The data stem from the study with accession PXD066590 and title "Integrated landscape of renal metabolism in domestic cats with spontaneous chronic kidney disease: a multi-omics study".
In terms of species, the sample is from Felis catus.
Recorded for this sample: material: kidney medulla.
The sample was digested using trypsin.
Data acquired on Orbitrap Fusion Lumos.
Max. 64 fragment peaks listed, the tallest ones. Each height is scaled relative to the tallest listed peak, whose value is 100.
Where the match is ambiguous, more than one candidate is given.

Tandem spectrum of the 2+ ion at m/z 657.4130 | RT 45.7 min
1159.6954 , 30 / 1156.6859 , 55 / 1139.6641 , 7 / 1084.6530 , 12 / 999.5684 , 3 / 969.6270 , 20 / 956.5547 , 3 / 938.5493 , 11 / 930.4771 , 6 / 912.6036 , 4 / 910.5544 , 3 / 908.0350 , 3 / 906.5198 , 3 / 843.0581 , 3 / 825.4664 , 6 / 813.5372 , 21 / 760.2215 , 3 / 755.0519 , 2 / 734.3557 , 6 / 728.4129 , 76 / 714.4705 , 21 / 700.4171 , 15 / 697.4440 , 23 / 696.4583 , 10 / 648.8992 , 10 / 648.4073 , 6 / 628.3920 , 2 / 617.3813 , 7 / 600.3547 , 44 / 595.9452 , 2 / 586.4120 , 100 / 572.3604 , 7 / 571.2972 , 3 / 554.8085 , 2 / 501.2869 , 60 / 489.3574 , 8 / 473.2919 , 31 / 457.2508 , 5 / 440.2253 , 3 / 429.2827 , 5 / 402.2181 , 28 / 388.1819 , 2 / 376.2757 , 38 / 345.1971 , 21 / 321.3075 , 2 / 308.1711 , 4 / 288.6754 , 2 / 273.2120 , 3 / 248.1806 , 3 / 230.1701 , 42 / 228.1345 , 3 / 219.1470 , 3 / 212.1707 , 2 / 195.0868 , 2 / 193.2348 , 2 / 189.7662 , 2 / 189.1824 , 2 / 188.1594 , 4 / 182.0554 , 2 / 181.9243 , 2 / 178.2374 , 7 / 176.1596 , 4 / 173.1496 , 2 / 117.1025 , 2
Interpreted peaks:
376.2757: y1
489.3574: y2
586.4120: y3
714.4705: y4
813.5372: y5
912.6036: y6
969.6270: y7
345.1971: b1
402.2181: b2
501.2869: b3
600.3547: b4
728.4129: b5
825.4664: b6
938.5493: b7
696.4583: y4-H2O
697.4440: y4-NH3
473.2919: a3
572.3604: a4
700.4171: a5
910.5544: a7
648.4073: precursor-H2O++
648.8992: precursor-NH3++
228.1345: VQ internal
230.1701: whole tag
Assignment: [TMT6plex]-DGVVQPLK[TMT6plex] (99%)
Calculated mass: 1312.8120 Da | Precursor mass error: -0.4 ppm | Intensity explained: 74% | Cleavages seen: 7 of 7 | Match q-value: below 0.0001 | Protein match: Fatty acid synthase (FASN, A0ABI7YDG3) | Position in protein: 1975-1982 | Precursor neutral mass: 1312.811 Da | Residues whose order the peaks leave open: none